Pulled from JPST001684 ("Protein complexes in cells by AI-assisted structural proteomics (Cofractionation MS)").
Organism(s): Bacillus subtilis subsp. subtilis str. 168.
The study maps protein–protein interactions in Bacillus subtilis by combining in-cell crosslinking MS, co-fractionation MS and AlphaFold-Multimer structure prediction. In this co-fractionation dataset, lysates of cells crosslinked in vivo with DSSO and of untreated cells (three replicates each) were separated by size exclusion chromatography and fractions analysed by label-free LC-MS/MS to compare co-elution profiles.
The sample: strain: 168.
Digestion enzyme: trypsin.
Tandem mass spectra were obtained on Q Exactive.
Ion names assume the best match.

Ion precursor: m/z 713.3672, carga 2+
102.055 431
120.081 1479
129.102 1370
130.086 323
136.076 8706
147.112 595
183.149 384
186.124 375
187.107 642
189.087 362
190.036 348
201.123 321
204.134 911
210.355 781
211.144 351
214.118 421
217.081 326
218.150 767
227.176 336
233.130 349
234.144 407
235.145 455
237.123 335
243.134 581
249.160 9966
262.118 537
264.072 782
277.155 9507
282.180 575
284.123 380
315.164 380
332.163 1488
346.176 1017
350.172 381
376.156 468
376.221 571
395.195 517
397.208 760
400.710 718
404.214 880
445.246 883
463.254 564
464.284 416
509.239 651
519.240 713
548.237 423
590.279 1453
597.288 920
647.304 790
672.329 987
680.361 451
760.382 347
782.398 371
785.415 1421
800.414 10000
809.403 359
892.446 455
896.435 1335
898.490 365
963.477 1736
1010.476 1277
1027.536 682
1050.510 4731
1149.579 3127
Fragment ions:
147.112,y(1) +K
204.134,y(2) +G
404.214,y(4) +AE
519.240,y(5) +D
590.279,y(6) +A
800.414,y(8) +PI
400.710,y(8) 2+
963.477,y(9) +Y
1050.510,y(10) +S
1149.579,y(11) +V
277.155,b(2) +LY
376.221,b(3) +V
463.254,b(4) +S
129.102,y(1)-H2O
130.086,y(1)-NH3
186.124,y(2)-H2O
187.107,y(2)-NH3
315.164,y(3)-H2O
782.398,y(8)-H2O
445.246,b(4)-H2O
249.160,a(2)
183.149,internal PI-CO
211.144,internal PI
282.180,internal PIA
332.163,internal YVS-H2O
350.172,internal YVS
397.208,internal PIAD
597.288,internal PIADAE
102.055,immonium E
136.076,immonium Y
ID: LYVSYPIADAEGK
How sure: 99%
Other contenders: n/a
Modifications: none | Elemental formula: C66H100N14O21 | Matched intensity: 75% | Source protein: ATP-dependent helicase/deoxyribonuclease subunit B (addB, P23477) | Protein positions: 665-677 | Species: Bacillus subtilis | Neutral mass: 1424.720 Da | Order not shown by the fragments: L1-Y2, P6-I7, A10-E11